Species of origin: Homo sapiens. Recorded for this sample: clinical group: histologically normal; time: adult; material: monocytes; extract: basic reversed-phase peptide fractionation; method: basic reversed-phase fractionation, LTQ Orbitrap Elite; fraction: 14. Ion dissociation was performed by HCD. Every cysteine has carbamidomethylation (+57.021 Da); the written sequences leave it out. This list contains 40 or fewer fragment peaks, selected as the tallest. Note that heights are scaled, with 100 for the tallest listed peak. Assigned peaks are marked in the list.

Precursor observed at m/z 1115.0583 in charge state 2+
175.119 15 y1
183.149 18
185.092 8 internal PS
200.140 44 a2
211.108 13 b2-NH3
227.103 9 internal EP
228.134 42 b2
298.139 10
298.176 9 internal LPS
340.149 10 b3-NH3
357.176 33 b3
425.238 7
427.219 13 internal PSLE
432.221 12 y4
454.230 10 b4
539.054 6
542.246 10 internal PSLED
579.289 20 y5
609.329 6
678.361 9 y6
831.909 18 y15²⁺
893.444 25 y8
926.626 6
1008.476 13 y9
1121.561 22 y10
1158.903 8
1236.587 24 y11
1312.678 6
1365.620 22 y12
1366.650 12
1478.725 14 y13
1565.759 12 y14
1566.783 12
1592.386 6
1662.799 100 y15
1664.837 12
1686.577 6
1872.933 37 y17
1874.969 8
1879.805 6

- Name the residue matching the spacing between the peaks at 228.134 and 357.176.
  The spacing of 129.042 matches glutamate (E), whose residue mass is 129.043.

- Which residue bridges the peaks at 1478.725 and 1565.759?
  Difference 87.034, in line with serine (S) (residue mass 87.032).

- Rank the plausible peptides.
  NLEPLPSLEDLDNTVFGAER
Estimated confidence: near certain, 99%

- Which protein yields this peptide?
  Mitogen-activated protein kinase kinase kinase 2 (MAP3K2, Q9Y2U5), residues 129 to 148.